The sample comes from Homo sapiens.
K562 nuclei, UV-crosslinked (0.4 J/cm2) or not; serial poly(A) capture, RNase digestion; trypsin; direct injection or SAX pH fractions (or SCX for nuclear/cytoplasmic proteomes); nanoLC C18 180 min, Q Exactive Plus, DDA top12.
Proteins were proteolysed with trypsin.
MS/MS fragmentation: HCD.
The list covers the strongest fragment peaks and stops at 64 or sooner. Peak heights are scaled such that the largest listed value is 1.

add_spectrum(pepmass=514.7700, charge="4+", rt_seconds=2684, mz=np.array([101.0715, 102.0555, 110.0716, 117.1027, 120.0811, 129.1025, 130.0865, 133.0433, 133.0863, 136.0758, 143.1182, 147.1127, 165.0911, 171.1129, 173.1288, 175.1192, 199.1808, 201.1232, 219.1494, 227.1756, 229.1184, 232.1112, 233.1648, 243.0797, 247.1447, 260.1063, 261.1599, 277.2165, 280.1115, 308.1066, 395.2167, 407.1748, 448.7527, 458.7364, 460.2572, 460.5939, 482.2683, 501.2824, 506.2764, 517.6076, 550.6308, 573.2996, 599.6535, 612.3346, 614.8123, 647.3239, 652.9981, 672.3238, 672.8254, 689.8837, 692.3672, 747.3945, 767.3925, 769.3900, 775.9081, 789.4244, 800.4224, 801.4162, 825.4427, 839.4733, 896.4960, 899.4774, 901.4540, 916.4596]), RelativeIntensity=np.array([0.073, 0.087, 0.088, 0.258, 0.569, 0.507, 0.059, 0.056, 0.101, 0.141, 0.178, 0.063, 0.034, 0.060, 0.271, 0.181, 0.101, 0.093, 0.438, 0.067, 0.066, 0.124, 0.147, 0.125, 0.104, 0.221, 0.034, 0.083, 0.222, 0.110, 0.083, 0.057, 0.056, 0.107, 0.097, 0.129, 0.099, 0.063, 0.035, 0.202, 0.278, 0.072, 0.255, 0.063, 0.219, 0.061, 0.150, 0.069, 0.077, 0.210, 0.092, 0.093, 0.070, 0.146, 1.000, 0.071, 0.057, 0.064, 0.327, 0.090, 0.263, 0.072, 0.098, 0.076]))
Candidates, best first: {"VC(cam)FVGDGFTRKPPKYER": 0.90}
Elemental formula: C93H142N26O25S
Theoretical neutral mass: 2055.0360 Da
Error: +7.2 ppm
Matched intensity: 56%
Organism: Homo sapiens
Residues whose order the peaks leave open: G7-K11, P13-E16
Peaks accounted for: 102.06 = Imm-E, 120.08 = Imm-F, 133.04 = Imm-C(cam), 136.08 = Imm-Y, 175.12 = y(1)+, 219.15 = int. FV-CO, 232.11 = a(2)+, 247.14 = int. FV, 260.11 = b(2)+, 280.11 = int. C(cam)F-CO, 308.11 = int. C(cam)F, 395.22 = y(6)++, 407.17 = b(3)+, 460.26 = y(11)+++, 460.59 = y(11)+++ iso1, 517.61 = y(13)+++, 550.63 = y(14)+++, 599.65 = y(15)+++, 653.00 = y(16)+++, 689.88 = y(11)++, 692.37 = y(5)+, 747.39 = y(12)++, 767.39 = y(13)-NH3++, 775.91 = y(13)++, 789.42 = y(6)+, 825.44 = y(14)++